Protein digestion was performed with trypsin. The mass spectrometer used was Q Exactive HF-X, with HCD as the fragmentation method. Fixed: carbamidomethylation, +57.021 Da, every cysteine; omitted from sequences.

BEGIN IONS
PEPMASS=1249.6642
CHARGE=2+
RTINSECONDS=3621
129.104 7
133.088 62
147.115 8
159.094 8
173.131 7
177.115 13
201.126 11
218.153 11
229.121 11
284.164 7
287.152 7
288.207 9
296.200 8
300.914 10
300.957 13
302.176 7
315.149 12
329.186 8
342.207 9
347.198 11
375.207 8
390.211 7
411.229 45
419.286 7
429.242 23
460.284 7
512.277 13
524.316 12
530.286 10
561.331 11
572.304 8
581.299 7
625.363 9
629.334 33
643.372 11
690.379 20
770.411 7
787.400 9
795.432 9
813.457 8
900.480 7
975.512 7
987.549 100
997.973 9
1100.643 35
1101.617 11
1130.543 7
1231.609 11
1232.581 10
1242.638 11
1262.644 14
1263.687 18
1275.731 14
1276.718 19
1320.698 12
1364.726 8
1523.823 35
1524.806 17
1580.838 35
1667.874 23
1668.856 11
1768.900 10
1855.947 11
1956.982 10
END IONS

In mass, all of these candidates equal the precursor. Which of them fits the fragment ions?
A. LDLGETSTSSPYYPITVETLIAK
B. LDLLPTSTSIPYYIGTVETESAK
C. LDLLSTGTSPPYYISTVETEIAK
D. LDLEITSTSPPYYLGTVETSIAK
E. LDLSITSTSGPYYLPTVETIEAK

Answer: E
The b and y ions that match come to 4 for A, 4 for B, 10 for C, 4 for D and 17 for E.

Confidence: almost certain, 99%
Fragment ions: 147.115 is y1+, 218.153 is y2+, 347.198 is y3+, 460.284 is y4+, 561.331 is y5+, 690.379 is y6+, 987.549 is y9+, 1100.643 is y10+, 1263.687 is y11+, 1523.823 is y13+, 1580.838 is y14+, 1667.874 is y15+, 1855.947 is y17+, 229.121 is b2+, 342.207 is b3+, 429.242 is b4+, 643.372 is b6+, 975.512 is b10+, 129.104 is y1-H2O+, 329.186 is y3-H2O+, 411.229 is b4-H2O+, 524.316 is b5-H2O+, 625.363 is b6-H2O+, 813.457 is b8-H2O+, 900.480 is b9-H2O+, 201.126 is a2+, 284.164 is int(SIT-H2O), 302.176 is int(SIT)